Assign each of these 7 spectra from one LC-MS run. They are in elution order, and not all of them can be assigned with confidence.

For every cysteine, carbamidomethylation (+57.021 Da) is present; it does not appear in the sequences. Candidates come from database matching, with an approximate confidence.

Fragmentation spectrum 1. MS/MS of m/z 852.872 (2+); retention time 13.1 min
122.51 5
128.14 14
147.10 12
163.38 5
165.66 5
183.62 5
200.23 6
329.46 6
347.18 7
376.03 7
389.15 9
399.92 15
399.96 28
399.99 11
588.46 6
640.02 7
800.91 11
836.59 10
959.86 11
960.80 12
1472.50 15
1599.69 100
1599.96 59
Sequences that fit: no reliable match

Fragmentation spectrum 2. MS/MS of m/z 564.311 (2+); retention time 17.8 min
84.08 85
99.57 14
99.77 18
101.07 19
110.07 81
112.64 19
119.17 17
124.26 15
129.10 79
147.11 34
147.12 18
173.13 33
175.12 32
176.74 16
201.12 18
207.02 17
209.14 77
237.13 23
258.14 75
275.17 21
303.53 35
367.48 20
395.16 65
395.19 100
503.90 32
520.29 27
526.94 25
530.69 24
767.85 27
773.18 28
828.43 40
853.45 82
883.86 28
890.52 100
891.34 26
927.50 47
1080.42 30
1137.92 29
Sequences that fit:
1. VTVQRPGDQK [75%]
Annotation: 147.11 y1; 275.17 y2; 828.43 y7; 927.50 y8; 201.12 b2; 853.45 b8; 129.10 y1-H2O; 258.14 y2-NH3; 173.13 a2; 84.08 immonium K-NH3; 101.07 immonium Q

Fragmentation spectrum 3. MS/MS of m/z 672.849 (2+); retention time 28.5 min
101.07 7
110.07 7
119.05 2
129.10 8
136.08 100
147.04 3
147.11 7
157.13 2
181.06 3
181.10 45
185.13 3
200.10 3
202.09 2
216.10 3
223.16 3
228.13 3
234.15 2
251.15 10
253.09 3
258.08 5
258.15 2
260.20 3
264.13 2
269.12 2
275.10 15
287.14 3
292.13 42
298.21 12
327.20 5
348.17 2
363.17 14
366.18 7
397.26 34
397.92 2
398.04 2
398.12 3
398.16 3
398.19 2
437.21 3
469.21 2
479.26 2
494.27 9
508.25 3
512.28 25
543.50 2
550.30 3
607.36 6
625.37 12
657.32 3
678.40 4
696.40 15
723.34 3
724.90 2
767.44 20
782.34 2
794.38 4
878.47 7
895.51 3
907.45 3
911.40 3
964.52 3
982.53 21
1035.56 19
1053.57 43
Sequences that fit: no confident match

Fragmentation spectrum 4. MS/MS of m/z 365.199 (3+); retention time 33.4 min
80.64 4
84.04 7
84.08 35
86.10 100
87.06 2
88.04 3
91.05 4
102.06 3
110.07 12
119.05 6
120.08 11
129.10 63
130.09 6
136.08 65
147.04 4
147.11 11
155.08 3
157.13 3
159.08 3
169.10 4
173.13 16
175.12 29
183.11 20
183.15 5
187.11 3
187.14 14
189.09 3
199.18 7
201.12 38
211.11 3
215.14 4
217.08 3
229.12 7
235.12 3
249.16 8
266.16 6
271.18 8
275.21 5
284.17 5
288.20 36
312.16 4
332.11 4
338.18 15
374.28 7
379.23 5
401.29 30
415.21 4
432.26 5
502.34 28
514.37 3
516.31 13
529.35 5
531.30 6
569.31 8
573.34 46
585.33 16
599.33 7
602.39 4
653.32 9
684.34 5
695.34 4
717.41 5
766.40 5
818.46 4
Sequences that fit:
1. SVEVYDLLR [75%]
Annotation: 175.12 y1; 288.20 y2; 401.29 y3; 516.31 y4; 187.11 b2; 271.18 y2-NH3; 169.10 b2-H2O; 84.04 immonium E-H2O; 86.10 immonium L/I; 88.04 immonium D; 102.06 immonium E; 136.08 immonium Y
Likely also present: YLTDDIVKK, charge 3, m/z 365.54; its peaks: 147.11 y1; 275.21 y2; 374.28 y3; 602.39 y5; 717.41 y6; 818.46 y7

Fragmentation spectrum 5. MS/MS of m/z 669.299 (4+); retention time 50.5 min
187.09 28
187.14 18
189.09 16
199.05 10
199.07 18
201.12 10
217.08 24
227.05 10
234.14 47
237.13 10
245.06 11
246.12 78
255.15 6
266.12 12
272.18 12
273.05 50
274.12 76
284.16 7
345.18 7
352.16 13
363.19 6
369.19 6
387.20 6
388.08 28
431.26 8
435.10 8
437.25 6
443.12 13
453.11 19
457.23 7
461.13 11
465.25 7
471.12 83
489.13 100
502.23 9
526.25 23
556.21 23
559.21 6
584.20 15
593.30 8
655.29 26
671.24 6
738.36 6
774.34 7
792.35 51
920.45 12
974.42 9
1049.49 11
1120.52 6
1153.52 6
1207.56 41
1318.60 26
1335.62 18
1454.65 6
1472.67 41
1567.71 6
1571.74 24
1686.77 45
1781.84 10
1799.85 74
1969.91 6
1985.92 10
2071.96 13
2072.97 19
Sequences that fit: no reliable match

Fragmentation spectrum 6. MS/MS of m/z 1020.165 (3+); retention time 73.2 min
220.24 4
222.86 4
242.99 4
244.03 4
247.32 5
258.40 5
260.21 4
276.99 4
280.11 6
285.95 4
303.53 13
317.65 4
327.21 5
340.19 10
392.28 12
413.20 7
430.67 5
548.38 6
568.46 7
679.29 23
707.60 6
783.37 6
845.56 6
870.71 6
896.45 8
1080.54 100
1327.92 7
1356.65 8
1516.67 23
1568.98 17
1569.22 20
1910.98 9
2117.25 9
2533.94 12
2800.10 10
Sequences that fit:
1. SLPELTNSVTGGLTTACFEPSLDYCVVK [60%]
Annotation: 783.37 y6; 896.45 y7; 1080.54 y9; 1356.65 y11; 1516.67 y12; 340.19 int LPE; 413.20 int PSLD

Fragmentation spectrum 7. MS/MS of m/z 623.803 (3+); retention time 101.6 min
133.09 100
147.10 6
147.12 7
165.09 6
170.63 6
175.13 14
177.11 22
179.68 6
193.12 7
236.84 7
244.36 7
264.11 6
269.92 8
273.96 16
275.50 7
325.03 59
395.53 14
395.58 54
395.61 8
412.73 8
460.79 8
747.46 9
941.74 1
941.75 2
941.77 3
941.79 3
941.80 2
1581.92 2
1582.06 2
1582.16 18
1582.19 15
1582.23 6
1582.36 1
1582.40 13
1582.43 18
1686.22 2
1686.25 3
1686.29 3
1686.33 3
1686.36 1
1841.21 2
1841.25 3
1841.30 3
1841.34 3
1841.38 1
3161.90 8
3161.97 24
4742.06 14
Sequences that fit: unassigned

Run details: This sample is of Schistosoma mansoni origin. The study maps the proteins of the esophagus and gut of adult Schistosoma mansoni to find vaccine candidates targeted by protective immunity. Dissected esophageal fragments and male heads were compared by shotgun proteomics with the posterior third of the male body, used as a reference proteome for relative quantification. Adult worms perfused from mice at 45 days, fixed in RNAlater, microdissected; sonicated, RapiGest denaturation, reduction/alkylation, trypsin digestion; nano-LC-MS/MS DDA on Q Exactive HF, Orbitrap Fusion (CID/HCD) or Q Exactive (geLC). Experimental condition: material: esophageal fragment; time: adult, 45 days after mouse infection. Enzyme: trypsin.